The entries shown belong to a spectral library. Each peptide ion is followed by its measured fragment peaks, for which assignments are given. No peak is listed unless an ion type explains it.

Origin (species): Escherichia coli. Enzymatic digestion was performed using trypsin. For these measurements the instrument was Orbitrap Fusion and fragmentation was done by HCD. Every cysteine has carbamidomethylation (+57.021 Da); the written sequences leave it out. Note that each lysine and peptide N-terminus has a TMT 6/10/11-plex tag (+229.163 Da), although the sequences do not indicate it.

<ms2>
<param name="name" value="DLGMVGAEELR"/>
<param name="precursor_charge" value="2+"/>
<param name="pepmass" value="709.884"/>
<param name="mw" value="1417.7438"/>
<masses>158.092 175.119 258.108 259.092 271.176 288.203 345.203 387.150 417.245 430.292 458.287 515.308 646.349 674.346 700.877 717.422 745.417 773.414 802.438 845.479 873.475 904.454 961.465 974.521 1002.517 1074.559 1103.563 1131.558 1244.638</masses>
<heights>20 91 8 8 26 100 81 6 29 20 23 35 69 20 23 10 44 17 45 8 37 10 60 8 53 97 11 74 10</heights>
<ion>"y1-NH3" "y1" "internal GAE" "internal EE" "y2-NH3" "y2" "b1" "internal GAEE" "y3" "a2" "b2" "b3" "b4" "y6" "precursor-H2O^2+" "a5" "b5" "y7" "b6" "a7" "b7" "y8" "y9" "a8" "b8" "y10" "a9" "b9" "b10"</ion>
</ms2>
Match confidence: secure, 99%

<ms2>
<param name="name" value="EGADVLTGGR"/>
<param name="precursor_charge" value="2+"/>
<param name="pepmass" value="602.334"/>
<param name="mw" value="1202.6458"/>
<masses>112.087 158.092 175.119 215.114 216.098 232.141 272.135 289.162 331.224 343.161 359.219 373.183 390.210 416.241 459.283 486.267 487.278 503.294 593.329 673.378 700.364 701.373 717.389 786.462 788.426 814.457 845.447 897.494 915.504 954.515 972.525 1029.546</masses>
<heights>6 25 35 16 4 5 26 12 24 4 36 25 13 11 8 8 13 13 39 7 4 100 10 7 7 56 67 10 17 4 11 11</heights>
<ion>"imm R-NH3" "y1-NH3" "y1" "y2-NH3" "internal TGG" "y2" "y3-NH3" "y3" "a1" "internal GADV" "b1" "y4-NH3" "y4" "b2" "a3" "y5-NH3" "b3" "y5" "precursor-H2O^2+" "a5" "y7-NH3" "b5" "y7" "a6" "y8" "b6" "y9" "b7-H2O" "b7" "b8-H2O" "b8" "b9"</ion>
</ms2>
Match confidence: secure, 99%